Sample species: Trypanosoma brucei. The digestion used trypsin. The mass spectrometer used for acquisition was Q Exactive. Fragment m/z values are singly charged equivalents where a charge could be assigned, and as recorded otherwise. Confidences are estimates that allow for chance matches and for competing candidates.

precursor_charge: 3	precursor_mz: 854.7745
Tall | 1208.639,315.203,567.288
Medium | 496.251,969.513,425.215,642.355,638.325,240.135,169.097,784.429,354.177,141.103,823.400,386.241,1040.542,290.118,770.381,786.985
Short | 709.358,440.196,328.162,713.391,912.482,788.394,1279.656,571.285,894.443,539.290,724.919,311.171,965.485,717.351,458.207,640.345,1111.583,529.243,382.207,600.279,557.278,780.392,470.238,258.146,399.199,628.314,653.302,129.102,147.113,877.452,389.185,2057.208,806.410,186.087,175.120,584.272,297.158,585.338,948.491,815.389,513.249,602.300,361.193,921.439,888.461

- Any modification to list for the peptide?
  None.

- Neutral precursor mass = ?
  Result 2561.302 Da; calc: (m/z − 1.00728) × 3.

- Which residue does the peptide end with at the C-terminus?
  That is lysine (K).

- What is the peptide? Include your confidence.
  MSAVSVAAAPAAGGAAAPAAGGAAAGGAAAPAK [0.99]

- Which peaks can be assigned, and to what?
  - 1208.64: y16
- 315.20: y3
- 969.51: y13
- 425.22: int. PAAGGA
- 642.36: y8
- 240.14: int. AAP
- 169.10: int. AP
- 784.43: y10
- 354.18: int. PAAGG
- 141.10: int. AP-CO
- 386.24: y4
- 1040.54: y14
- 290.12: b3
- 770.38: b9-H2O
- 713.39: y9
- 912.48: y12
- 788.39: b9
- 1279.66: y17
- 311.17: int. AAAP
- 717.35: b8
- 458.21: b5-H2O
- 640.35: y17^2+
- 1111.58: y15
- 557.28: b6-H2O
- 258.15: int. SAV
- 628.31: b7-H2O
- 129.10: y1-H2O
- 147.11: y1
- 389.19: b4
- 186.09: int. AGG
- 585.34: y7
- 361.19: a4